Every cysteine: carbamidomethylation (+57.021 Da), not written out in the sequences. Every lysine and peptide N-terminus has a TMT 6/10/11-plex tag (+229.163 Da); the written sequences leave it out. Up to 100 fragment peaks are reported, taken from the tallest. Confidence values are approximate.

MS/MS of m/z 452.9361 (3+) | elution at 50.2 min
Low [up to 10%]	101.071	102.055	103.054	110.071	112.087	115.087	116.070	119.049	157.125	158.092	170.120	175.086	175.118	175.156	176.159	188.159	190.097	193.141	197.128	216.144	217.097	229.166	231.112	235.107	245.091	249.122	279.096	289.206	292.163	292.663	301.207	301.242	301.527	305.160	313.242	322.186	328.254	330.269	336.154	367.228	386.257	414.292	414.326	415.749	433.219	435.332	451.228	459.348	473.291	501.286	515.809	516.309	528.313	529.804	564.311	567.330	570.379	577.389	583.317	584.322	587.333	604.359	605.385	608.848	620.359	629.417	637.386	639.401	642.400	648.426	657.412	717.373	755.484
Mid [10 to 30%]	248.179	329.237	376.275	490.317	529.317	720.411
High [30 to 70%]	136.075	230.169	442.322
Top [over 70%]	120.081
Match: VLYDFNK (confidence 0.98)
Chemical formula: C59[13C]8H103N11[15N]2O16; Calculated mass: 1355.7855 Da; Precursor mass error: +0.7 ppm; Bonds covered: 6 of 6; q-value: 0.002; Protein match: U3 small nucleolar ribonucleoprotein protein MPP10 (MPHOSPH10, O00566); Location: 45-51; Residues whose order the peaks leave open: none
Assignments: 376.28 y1; 490.32 y2; 637.39 y3; 329.24 b1; 442.32 b2; 605.39 b3; 720.41 b4; 473.29 y2-NH3; 620.36 y3-NH3; 301.24 a1; 414.33 a2; 577.39 a3; 279.10 YD internal; 120.08 imm F; 136.08 imm Y; 230.17 intact tag

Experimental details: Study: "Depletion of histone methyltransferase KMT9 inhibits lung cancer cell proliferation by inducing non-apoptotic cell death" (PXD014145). The sample is from Homo sapiens. Sample details: strain: A549; material: cells; time: 3 days after transfection; medium: DMEM with 10% fetal calf serum; mixed conditions: siControl and siKMT9alpha knock-down, 4 replicates each. The digesting enzyme was trypsin. How were the spectra acquired? On Q Exactive, using HCD.